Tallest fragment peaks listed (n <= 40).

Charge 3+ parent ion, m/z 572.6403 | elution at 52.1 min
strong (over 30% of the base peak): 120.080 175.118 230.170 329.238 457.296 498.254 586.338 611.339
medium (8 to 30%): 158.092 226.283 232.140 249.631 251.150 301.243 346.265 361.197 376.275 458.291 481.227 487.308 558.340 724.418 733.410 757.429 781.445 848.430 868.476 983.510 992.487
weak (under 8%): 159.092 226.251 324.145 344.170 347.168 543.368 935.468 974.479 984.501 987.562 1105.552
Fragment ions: 175.12 is y1 +R; 361.20 is y2 +W; 498.25 is y3 +H; 249.63 is y3²⁺; 611.34 is y4 +L; 724.42 is y5 +L; 781.45 is y6 +G; 868.48 is y7 +S; 983.51 is y8 +D; 329.24 is b1 +(tmt)-V; 457.30 is b2 +Q; 586.34 is b3 +E; 733.41 is b4 +F; 848.43 is b5 +D; 935.47 is b6 +S; 992.49 is b7 +G; 158.09 is y1-NH3; 344.17 is y2-NH3; 481.23 is y3-NH3; 974.48 is b7-H2O; 301.24 is a1; 558.34 is a3; 251.15 is int. LH; 324.15 is int. HW; 120.08 is imm. F; 159.09 is imm. W; 230.17 is tag ion
Peptide: (tmt)-VQEFDSGLLHWR, firm
Modifications: a TMT 6/10/11-plex tag on the N-terminus
Formula: C76[13C]4H119N20[15N]O21
Calculated mass: 1714.8994 Da
Error: -0.2 ppm
Matched intensity: 84%
Bonds covered: 11 of 11
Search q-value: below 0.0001
Measured neutral mass: 1714.899 Da

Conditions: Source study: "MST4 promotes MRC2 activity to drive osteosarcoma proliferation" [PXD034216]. The specimen is from Homo sapiens. Conditions of this sample: strain: SaOS-2; material: osteosarcoma cells; tmt mix: MST4 overexpression and empty vector control, three replicates each. Protein digestion was performed with trypsin. The measurements used Orbitrap Fusion as the mass spectrometer and HCD for fragmentation.